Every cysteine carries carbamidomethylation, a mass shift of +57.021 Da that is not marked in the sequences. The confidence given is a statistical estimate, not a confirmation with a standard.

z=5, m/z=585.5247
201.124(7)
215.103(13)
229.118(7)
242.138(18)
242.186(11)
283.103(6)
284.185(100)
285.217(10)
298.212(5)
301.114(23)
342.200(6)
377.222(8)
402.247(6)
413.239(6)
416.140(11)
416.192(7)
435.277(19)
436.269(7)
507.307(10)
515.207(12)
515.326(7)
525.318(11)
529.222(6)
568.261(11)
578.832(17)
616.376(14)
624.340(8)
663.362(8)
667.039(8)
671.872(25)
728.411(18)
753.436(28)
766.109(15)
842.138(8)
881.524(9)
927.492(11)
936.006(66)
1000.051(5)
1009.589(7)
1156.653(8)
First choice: VDGQDLLALKPGFNIWFQKHTLNLR [secure]
Mods: none
Calculated mass: 2922.5868 Da
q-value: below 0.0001
From protein: Porin (MXAN_5855, Q1D031)
Protein positions: 333-357
Organism: Myxococcus xanthus
Precursor neutral mass: 2922.587 Da
Order not shown by the fragments: V1-D2, G3-Q4, L7-L9, P11-N14, N23-R25
Annotation:
201.124(7) <int. DL-CO>
215.103(13) <b2>
229.118(7) <int. DL>
242.138(18) <?>
242.186(11) <int. LK>
283.103(6) <?>
284.185(100) <?>
285.217(10) <?>
298.212(5) <int. LLA>
301.114(23) <int. DGQ>
342.200(6) <int. DLL>
377.222(8) <y6++>
402.247(6) <y3>
413.239(6) <int. DLLA>
416.140(11) <int. DGQD>
416.192(7) <int. PGFN>
435.277(19) <?>
436.269(7) <?>
507.307(10) <?>
515.207(12) <b5>
515.326(7) <y4>
525.318(11) <?>
529.222(6) <?>
568.261(11) <?>
578.832(17) <y9++>
616.376(14) <y5>
624.340(8) <y15+++>
663.362(8) <y10-NH3++>
667.039(8) <y16+++>
671.872(25) <y10++>
728.411(18) <y11++>
753.436(28) <y6>
766.109(15) <y19+++>
842.138(8) <y21+++>
881.524(9) <y7>
927.492(11) <y15-NH3++>
936.006(66) <y15++>
1000.051(5) <y16++>
1009.589(7) <y8>
1156.653(8) <y9>

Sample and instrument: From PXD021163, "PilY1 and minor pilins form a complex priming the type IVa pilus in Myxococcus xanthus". The sample is from Myxococcus xanthus DK 1622. Experimental condition: strain: DK1622 derivative. The digest was prepared with trypsin. Instrument of acquisition: Q Exactive.